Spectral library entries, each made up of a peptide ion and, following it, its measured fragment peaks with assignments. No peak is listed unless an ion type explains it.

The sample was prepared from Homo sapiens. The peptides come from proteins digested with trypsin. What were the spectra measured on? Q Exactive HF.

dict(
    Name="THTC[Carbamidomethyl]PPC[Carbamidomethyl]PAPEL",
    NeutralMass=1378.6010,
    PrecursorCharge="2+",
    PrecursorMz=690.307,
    ions=[
    (102.06, 8, "immonium E"),
    (110.07, 10, "immonium H"),
    (133.04, 5, "immonium C(cam)"),
    (239.11, 8, "b2"),
    (243.13, 23, "y2-H2O"),
    (261.14, 7, "y2"),
    (340.19, 6, "y3-H2O"),
    (355.14, 8, "internal C[Carbamidomethyl]PP"),
    (358.20, 100, "y3"),
    (482.18, 9, "b4-H2O"),
    (500.19, 14, "b4"),
    (523.23, 32, "internal PPC[Carbamidomethyl]PA"),
    (526.29, 8, "y5"),
    (597.24, 5, "b5"),
    (854.32, 19, "b7"),
    (880.42, 7, "y8"),
    (994.42, 8, "a9"),
    (1004.41, 6, "b9-H2O"),
    (1022.41, 29, "b9")
]
)
Confidence: very strong, 99%